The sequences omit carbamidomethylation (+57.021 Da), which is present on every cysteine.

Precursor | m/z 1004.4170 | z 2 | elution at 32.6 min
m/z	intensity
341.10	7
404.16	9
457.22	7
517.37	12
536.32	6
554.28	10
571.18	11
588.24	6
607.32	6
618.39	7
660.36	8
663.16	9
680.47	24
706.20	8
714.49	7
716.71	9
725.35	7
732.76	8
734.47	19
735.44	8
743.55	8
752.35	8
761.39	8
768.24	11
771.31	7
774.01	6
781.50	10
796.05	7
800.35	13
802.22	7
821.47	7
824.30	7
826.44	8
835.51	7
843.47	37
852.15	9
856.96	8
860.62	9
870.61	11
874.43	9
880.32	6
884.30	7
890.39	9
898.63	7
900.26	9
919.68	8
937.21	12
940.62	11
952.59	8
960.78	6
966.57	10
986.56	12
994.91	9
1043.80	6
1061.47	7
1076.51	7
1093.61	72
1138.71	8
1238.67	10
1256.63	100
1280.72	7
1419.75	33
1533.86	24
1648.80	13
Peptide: ETEDNYYSYYYLNDR
Match confidence: 0.99
Theoretical neutral mass: 2006.8170 Da; Matched intensity: 50%; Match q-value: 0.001
Ions assigned:
* 404.16 = y_3
* 457.22 = b_4-H2O
* 517.37 = y_4
* 571.18 = b_5-H2O
* 680.47 = y_5
* 734.47 = b_6-H2O
* 752.35 = b_6
* 826.44 = y_6-NH3
* 843.47 = y_6
* 1076.51 = y_8-NH3
* 1093.61 = y_8
* 1238.67 = y_9-H2O
* 1256.63 = y_9
* 1419.75 = y_10
* 1533.86 = y_11
* 1648.80 = y_12

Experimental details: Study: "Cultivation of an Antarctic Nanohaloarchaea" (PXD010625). The sample: run type: fraction series; organism: Candidatus Nanohaloarchaeum antarcticus with Halorubrum lacusprofundi (enrichment co-culture); material: cells (whole cell protein extract); extract: SDS-PAGE gel slice, in-gel trypsin digest; fraction: gel slice 175-315 kDa. Peptides were generated by digestion with trypsin. Instrument for these spectra: Orbitrap Fusion Lumos. Fragment tolerance: 0.5 m/z.